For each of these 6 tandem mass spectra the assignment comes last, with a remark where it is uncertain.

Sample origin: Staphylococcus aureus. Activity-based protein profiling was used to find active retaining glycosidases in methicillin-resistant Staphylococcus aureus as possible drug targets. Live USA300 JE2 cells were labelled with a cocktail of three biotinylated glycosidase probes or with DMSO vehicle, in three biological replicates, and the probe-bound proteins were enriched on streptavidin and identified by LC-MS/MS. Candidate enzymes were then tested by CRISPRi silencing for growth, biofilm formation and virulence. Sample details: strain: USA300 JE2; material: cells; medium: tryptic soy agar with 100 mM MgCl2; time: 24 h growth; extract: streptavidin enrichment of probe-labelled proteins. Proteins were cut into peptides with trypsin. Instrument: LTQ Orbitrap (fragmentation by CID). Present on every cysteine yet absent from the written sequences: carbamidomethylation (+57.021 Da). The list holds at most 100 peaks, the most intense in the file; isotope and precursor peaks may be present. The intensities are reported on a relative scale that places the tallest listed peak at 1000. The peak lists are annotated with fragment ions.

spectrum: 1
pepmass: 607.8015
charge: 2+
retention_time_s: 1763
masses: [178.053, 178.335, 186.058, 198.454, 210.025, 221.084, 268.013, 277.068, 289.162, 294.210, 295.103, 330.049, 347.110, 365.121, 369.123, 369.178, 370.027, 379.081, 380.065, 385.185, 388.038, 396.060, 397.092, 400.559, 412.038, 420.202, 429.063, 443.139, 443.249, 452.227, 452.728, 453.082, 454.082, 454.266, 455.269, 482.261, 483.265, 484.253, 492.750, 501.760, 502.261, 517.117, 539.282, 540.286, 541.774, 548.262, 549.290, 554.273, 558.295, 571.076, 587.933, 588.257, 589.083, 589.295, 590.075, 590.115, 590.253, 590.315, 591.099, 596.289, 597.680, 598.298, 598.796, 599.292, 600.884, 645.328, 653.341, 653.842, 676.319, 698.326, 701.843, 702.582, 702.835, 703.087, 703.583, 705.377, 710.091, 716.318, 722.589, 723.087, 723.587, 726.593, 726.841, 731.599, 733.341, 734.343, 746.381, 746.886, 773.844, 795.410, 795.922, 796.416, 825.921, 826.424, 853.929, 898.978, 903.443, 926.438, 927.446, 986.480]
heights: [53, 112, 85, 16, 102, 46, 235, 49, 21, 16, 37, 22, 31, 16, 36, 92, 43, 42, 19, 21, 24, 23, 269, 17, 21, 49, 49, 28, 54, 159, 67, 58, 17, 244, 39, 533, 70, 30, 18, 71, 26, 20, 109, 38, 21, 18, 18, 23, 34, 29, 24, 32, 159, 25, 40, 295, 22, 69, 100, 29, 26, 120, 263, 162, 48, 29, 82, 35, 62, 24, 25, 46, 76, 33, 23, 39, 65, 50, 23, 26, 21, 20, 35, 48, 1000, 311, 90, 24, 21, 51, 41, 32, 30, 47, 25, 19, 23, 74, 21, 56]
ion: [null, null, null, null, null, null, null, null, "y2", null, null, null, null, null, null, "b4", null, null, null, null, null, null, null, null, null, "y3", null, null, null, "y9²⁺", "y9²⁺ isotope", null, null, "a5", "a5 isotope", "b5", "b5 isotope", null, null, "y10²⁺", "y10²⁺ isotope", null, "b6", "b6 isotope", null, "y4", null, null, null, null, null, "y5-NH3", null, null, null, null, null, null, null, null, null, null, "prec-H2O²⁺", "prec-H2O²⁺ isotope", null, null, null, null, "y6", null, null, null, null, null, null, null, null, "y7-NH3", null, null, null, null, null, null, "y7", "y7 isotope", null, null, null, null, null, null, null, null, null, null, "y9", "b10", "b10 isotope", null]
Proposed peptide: (-17.03)-QTVGIGAGQMNR
Confidence: 99%
Chemical formula: C49H83N17O17S | Protein: Bifunctional purine biosynthesis protein PurH (purH, P67543) | Residues: 405-416 | Order not fixed by the main ion series: Q1-T2, A7-G8, N11-R12

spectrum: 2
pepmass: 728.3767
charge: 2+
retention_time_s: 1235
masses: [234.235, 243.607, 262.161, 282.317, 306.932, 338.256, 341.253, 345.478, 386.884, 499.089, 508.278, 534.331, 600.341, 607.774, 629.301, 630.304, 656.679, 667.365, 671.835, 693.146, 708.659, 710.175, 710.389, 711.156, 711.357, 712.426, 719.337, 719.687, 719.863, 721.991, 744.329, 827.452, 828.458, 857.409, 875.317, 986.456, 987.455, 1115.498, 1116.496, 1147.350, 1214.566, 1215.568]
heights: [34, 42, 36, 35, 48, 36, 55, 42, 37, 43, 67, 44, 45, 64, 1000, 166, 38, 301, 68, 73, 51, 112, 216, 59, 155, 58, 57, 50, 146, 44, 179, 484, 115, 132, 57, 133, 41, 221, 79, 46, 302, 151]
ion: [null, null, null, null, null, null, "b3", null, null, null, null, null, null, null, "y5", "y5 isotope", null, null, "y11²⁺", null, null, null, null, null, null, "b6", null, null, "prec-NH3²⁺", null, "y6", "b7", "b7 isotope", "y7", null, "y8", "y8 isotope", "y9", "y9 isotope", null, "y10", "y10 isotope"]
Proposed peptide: IKVEELDPENNR
Confidence: 99%
Chemical formula: C61H102N18O23 | Protein: Small ribosomal subunit protein bS1 (rpsA, Q99U14) | Residues: 156-167 | Order not fixed by the main ion series: P8-R12

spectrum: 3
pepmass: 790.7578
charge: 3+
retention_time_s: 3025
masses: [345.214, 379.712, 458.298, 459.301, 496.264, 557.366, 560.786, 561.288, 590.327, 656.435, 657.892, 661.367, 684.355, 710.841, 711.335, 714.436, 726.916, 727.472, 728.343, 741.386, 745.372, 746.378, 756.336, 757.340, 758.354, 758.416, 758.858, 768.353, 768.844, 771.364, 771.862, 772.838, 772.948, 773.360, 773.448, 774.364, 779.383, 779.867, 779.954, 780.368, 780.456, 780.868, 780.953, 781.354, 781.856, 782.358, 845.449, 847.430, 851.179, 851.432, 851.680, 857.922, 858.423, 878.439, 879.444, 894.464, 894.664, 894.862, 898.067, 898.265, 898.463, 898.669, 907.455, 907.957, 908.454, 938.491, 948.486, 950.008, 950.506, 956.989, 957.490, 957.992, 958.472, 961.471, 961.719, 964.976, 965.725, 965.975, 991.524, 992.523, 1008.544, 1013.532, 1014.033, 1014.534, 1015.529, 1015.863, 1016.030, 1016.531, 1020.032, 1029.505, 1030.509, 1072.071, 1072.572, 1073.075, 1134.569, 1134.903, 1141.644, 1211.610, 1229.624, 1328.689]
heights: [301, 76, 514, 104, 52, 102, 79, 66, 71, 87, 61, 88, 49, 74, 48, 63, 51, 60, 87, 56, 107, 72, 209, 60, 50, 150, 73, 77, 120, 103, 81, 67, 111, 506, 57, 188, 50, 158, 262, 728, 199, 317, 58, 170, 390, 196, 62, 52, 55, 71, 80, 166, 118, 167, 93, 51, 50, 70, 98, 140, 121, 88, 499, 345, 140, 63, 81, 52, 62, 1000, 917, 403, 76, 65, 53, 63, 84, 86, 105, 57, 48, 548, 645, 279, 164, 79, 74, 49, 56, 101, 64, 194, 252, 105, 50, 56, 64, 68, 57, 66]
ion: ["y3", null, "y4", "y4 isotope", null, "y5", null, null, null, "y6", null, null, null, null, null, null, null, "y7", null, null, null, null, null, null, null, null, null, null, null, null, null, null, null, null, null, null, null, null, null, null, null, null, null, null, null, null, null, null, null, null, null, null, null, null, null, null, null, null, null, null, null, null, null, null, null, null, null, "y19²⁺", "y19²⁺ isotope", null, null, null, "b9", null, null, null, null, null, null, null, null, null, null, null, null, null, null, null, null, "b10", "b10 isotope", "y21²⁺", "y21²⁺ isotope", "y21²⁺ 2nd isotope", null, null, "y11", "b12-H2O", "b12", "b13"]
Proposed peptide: NILMASEQAASIVDAEAVVIPTK
Confidence: 99%
Chemical formula: C103H176N26O35S | Protein: Uncharacterized protein SAV1226 (SAV1226, Q99UP2) | Residues: 390-412 | Order not fixed by the main ion series: N1-I2, L3-M4, A5-A9, S11-I12, D14-E16, P21-K23

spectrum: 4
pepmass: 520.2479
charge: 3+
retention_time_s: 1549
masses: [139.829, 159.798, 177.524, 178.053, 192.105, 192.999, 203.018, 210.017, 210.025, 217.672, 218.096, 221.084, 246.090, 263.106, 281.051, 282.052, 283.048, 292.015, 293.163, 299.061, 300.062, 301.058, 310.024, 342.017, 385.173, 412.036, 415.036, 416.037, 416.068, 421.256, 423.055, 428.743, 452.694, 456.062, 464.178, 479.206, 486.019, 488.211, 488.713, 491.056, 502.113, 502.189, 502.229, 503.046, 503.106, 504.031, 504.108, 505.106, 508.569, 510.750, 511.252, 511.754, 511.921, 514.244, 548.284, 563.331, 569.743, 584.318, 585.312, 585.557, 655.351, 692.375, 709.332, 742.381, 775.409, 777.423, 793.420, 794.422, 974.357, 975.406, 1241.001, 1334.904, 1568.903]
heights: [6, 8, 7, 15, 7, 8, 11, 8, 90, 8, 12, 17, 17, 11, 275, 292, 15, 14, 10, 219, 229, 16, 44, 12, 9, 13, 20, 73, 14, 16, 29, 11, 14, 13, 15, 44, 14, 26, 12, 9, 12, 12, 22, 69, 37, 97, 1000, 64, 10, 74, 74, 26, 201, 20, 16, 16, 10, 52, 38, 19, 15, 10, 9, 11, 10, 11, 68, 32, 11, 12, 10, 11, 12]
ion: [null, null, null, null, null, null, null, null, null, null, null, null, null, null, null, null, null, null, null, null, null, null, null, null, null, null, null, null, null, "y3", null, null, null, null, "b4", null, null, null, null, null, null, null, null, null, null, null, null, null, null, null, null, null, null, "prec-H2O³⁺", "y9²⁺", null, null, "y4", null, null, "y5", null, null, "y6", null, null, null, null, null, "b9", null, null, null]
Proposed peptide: YGENPQQSAYFVR
Confidence: 90%
Chemical formula: C70H99N19O22 | Protein: Bifunctional purine biosynthesis protein PurH (purH, P67543) | Residues: 197-209 | Order not fixed by the main ion series: Y1-N4, P5-Q7, F11-R13

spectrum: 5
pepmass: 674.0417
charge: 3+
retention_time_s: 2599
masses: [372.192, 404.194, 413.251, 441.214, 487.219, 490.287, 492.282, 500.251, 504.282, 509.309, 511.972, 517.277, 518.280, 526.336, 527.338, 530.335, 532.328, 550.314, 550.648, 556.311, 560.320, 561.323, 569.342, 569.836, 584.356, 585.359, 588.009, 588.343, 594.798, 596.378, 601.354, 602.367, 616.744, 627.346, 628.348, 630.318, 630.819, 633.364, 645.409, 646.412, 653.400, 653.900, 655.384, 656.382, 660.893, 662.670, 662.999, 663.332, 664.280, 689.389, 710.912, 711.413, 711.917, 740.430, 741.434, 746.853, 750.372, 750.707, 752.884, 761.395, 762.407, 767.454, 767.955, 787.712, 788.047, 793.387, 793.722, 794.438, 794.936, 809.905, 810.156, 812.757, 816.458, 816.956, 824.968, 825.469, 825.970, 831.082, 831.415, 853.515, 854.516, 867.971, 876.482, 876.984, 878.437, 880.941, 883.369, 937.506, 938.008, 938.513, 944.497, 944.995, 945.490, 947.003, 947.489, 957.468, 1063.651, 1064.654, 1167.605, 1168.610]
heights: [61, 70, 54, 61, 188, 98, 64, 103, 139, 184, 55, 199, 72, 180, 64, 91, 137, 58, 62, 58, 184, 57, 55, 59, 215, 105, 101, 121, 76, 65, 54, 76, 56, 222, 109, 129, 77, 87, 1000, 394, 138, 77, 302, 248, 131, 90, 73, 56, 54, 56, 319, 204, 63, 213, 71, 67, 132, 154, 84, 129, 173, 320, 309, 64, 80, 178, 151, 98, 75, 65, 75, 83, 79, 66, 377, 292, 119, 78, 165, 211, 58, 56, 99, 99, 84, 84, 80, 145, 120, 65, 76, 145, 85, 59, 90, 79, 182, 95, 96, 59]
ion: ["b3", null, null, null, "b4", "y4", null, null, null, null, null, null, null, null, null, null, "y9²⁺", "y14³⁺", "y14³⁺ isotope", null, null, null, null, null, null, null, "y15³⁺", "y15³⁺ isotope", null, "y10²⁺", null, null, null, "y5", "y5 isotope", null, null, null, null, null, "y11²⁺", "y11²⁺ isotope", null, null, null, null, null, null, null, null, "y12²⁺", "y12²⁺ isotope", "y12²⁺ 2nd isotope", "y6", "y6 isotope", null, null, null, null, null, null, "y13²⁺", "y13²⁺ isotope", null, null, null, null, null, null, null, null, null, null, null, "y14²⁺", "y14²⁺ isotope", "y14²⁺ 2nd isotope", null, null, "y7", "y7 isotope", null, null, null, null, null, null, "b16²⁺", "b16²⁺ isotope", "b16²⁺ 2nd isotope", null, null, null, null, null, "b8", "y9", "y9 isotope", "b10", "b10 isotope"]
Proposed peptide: (-17.03)-QFLDLDNKPILIHTLEK
Confidence: 65%
Also possible: (-17.03)-QFLDIDNKPILIHTIEK (30%)
The I/L forms fit the peaks equally well.

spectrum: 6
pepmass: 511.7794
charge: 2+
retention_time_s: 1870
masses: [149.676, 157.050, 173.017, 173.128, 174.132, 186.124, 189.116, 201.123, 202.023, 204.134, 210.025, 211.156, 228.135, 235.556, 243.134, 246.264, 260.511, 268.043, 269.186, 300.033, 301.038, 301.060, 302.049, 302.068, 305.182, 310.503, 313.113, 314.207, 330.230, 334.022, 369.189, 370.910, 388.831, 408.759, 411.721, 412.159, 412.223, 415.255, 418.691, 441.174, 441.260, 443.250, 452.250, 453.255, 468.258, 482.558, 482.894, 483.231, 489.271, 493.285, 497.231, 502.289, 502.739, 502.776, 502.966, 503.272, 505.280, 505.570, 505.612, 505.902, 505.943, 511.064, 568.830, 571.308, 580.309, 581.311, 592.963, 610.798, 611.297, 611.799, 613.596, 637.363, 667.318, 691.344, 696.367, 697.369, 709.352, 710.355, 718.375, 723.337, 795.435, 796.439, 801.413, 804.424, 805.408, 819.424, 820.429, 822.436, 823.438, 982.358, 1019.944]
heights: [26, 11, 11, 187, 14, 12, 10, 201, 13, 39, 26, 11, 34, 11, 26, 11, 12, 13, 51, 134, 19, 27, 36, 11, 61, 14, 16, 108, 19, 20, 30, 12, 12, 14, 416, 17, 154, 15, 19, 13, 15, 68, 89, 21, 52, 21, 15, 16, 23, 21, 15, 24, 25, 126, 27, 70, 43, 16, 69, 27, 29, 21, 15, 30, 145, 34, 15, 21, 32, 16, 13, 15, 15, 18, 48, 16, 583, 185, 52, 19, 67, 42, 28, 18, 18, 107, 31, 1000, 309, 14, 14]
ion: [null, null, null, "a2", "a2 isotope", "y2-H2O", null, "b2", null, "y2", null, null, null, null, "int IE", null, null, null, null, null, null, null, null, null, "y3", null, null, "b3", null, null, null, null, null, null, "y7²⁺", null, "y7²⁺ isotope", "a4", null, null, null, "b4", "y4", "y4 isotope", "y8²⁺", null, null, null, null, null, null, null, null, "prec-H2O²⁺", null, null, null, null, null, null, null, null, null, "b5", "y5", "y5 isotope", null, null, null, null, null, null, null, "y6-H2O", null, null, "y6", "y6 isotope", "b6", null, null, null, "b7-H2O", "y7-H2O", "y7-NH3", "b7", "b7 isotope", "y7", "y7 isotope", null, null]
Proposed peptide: SLIEQFTGK
Confidence: 99%
Chemical formula: C46H75N11O15 | Protein: Phenol-soluble modulin alpha 1 peptide (psmA1, P0C7Y6) | Residues: 13-21 | Order not fixed by the main ion series: G8-K9